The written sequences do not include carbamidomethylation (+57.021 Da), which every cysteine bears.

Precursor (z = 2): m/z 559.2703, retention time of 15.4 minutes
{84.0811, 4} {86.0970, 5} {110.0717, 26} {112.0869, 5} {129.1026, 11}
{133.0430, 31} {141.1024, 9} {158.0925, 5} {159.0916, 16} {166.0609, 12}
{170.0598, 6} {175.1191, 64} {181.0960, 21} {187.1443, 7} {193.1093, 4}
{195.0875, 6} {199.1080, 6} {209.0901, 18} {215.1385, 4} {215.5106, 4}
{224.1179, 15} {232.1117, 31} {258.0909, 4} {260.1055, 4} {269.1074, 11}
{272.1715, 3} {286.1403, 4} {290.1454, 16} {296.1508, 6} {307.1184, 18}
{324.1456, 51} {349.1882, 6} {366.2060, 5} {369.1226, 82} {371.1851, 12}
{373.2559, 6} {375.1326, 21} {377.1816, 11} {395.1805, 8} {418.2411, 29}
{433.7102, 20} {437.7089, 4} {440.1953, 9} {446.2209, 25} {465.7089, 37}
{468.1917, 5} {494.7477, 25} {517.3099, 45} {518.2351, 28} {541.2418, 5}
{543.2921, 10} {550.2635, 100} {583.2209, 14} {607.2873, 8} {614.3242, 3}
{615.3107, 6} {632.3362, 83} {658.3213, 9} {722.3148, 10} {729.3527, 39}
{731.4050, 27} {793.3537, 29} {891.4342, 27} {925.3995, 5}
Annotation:
175.1191: y1 +R
290.1454: y2 +D
418.2411: y3 +K
517.3099: y4 +V
632.3362: y5 +D
731.4050: y6 +V
366.2060: y6^2
891.4342: y7 +C
446.2209: y7^2
494.7477: y8^2 +P
158.0925: y1-NH3
614.3242: y5-H2O
615.3107: y5-NH3
437.7089: y7-NH3^2
209.0901: b2-H2O
369.1226: b3-H2O
468.1917: b4-H2O
583.2209: b5-H2O
199.1080: a2
550.2635: precursor-H2O^2
232.1117: internal CV-CO
258.0909: internal PC
260.1055: internal CV
375.1326: internal CVD
84.0811: Imm-K-NH3
112.0869: Imm-R-NH3
133.0430: Imm-C(cam)
Best match: EPCVDVKDR 99%
PTMs: only the fixed ones
Molecular formula: C45H76N14O17S
Error: +2.4 ppm
Cleavages seen: 8 of 8
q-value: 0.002
Taxon: Frankia alni

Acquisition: Species sampled: Frankia alni ACN14a. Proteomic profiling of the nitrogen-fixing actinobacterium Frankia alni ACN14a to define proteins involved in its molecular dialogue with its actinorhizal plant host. Recorded for this sample: strain: ACN14a. The peptides result from digestion with trypsin. Mass spectrometer: Q Exactive.